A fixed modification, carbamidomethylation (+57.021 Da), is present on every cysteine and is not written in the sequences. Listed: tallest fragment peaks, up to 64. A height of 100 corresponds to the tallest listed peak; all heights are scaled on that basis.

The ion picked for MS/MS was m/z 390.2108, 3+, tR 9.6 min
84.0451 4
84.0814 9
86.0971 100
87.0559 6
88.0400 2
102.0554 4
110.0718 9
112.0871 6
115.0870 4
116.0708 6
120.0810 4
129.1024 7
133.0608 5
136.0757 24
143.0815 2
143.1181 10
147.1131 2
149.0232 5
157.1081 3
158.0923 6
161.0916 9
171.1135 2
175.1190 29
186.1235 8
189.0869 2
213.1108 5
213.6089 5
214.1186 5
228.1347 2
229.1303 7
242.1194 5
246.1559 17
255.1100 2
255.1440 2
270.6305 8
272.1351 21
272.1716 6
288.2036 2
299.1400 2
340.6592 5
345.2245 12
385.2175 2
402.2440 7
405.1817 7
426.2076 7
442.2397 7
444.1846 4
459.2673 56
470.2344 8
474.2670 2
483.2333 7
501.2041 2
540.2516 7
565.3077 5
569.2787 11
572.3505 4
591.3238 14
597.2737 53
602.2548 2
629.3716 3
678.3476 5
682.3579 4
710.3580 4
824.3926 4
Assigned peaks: 86.10 imm(L/I), 459.27 y4, 597.27 b7, 175.12 y1, 272.14 b2, 246.16 y2, 345.22 y3, 569.28 a7, 143.12 int. GI-CO, 270.63 b6(2+), 186.12 int. NV-CO, 426.21 b4, 442.24 y4-NH3, 483.23 b5, 229.13 y2-NH3, 540.25 b6, 87.06 imm(N), 112.09 imm(R-NH3), 158.09 y1-NH3, 242.12 b5(2+), 213.61 b4(2+), 214.12 int. NV, 682.36 a8, 824.39 b9, 710.36 b8, 572.35 y5, 157.11 y1-H2O, 629.37 y6, 228.13 int. IN, 299.14 b7(2+), 88.04 imm(D), 255.11 b2-NH3, 171.11 int. GI
Proposed peptide: RDPGGGGINVAR (0.99)
Formula: C47H81N19O16; Mass error: -0.3 ppm; Explained intensity: 71%; Bond coverage: 9 of 11; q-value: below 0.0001; From protein: 6-phosphofructokinase (pfkB, Q1D9T1); Residues: 35-46; Protein's organism: Myxococcus xanthus; Measured neutral mass: 1167.611 Da; Order not fixed by the main ion series: R1-D2, P3-G4

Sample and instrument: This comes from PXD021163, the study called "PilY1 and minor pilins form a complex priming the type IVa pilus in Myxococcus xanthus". The sample derives from Myxococcus xanthus DK 1622. The study asks how PilY1 and four minor pilins contribute to type IVa pilus extension in Myxococcus xanthus. Label-free proteomics was used on whole-cell extracts of cells grown on CTT agar and on pull-downs of tagged PilY1.3 or PilW3 against tagged GFP controls, to find interaction partners within the pilus machine. Conditions of this sample: strain: DK1622 derivative. Proteins were subjected to digestion with trypsin. Instrument of acquisition: Q Exactive.